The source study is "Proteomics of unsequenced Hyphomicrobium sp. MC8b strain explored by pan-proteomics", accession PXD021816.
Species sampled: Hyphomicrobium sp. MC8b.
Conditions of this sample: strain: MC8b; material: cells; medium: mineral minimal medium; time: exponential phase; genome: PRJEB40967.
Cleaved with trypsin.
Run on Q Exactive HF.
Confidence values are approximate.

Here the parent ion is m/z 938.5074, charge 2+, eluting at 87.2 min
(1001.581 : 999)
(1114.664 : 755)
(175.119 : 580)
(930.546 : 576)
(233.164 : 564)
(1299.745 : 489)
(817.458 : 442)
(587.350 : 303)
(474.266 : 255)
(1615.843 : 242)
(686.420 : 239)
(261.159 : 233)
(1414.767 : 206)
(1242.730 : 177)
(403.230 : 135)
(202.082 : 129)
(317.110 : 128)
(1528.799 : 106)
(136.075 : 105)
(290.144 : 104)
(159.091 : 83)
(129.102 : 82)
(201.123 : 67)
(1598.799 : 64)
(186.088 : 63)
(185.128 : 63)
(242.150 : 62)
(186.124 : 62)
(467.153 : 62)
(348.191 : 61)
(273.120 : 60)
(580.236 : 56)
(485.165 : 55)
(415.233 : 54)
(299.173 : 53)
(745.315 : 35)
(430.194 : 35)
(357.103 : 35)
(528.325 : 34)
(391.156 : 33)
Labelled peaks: 175.119 -> y(1), 185.128 -> int. LA, 186.088 -> int. GQ, 201.123 -> int. LS, 202.082 -> int. SN, 233.164 -> a(2), 242.150 -> int. QL, 261.159 -> b(2), 273.120 -> y(2)-NH3, 290.144 -> y(2), 299.173 -> int. GQL, 317.110 -> int. SND, 348.191 -> b(3), 403.230 -> y(3), 430.194 -> int. LSND, 474.266 -> y(4), 587.350 -> y(5), 686.420 -> y(6), 745.315 -> b(7)-NH3, 817.458 -> y(7), 930.546 -> y(8), 1001.581 -> y(9), 1114.664 -> y(10), 1242.730 -> y(11), 1299.745 -> y(12), 1414.767 -> y(13), 1615.843 -> y(15)
Best candidate: FLSNDGQLALMVLALDR (prob. 99%)
Formula: C83H138N22O25S | Error: +4.2 ppm | Backbone bonds with an ion: 15 of 16 | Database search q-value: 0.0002 | Measured neutral mass: 1875.000 Da | Order not fixed by the main ion series: F1-L2